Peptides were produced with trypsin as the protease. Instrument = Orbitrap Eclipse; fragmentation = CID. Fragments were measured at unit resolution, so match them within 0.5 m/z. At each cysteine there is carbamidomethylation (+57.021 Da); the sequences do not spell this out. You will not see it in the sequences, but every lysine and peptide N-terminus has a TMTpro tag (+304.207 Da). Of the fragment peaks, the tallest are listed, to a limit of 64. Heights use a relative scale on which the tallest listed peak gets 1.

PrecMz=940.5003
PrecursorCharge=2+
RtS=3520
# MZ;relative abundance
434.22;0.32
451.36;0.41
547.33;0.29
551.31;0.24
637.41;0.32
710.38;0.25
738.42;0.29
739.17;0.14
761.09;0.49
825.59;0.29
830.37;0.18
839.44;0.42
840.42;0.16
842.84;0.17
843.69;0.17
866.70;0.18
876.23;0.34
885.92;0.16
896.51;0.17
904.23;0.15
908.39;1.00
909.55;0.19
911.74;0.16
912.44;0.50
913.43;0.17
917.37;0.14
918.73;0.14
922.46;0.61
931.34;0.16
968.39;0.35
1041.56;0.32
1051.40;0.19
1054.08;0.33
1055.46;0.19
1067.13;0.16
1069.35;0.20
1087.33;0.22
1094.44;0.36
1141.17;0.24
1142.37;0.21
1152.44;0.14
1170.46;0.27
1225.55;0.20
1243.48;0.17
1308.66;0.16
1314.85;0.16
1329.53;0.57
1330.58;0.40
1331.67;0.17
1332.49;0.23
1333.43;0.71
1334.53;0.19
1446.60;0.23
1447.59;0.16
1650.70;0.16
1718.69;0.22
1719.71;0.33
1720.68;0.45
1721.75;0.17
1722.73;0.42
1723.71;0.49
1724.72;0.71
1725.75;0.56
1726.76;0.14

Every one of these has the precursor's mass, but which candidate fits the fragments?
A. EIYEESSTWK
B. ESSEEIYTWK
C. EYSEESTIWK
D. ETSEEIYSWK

Candidate A: EIYEESSTWK. Matching b and y ions: 17 for A, 8 for B, 6 for C and 5 for D.

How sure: almost certain
Identified fragments:
434.22,b1
451.36,y1
547.33,b2
637.41,y2
710.38,b3
738.42,y3
825.59,y4
839.44,b4
840.42,b4 M+1
912.44,y5
913.43,y5 M+1
931.34,p-H2O²⁺
968.39,b5
1041.56,y6
1055.46,b6
1170.46,y7
1225.55,b8-H2O
1243.48,b8
1446.60,y9
1447.59,y9 M+1